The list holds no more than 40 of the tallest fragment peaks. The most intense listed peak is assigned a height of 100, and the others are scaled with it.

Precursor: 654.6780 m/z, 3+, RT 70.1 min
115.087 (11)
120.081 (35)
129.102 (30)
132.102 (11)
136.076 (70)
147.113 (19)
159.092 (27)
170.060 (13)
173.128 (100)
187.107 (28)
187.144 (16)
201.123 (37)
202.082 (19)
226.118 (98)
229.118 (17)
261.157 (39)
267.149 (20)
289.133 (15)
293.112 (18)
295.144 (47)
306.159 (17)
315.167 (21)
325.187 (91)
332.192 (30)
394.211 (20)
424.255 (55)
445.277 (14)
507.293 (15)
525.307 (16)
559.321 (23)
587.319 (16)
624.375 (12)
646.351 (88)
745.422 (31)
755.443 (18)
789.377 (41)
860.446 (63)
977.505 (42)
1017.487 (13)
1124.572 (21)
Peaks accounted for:
- 129.10: y1-H2O
- 136.08: imm Y
- 147.11: y1
- 173.13: a2
- 187.11: int. VS
- 201.12: b2
- 202.08: int. SN
- 226.12: int. PQ
- 229.12: int. DI
- 261.16: y2
- 315.17: y3-NH3
- 325.19: int. PQV
- 332.19: y3
- 424.26: int. PQVV
- 445.28: y4
- 507.29: b5-H2O
- 525.31: b5
- 559.32: y5
- 587.32: int. PQVVY
- 624.38: b6
- 646.35: y6
- 745.42: y7
- 860.45: y8
Candidate: SLPQVVYSDIDVSNLANK
Chance of being right: 0.99
Theoretical neutral mass: 1961.0106 Da
Error: +0.8 ppm
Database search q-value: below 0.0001

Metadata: Sample organism: Drosophila melanogaster. The peptides come from proteins digested with trypsin. Run on Q Exactive, fragmented with HCD.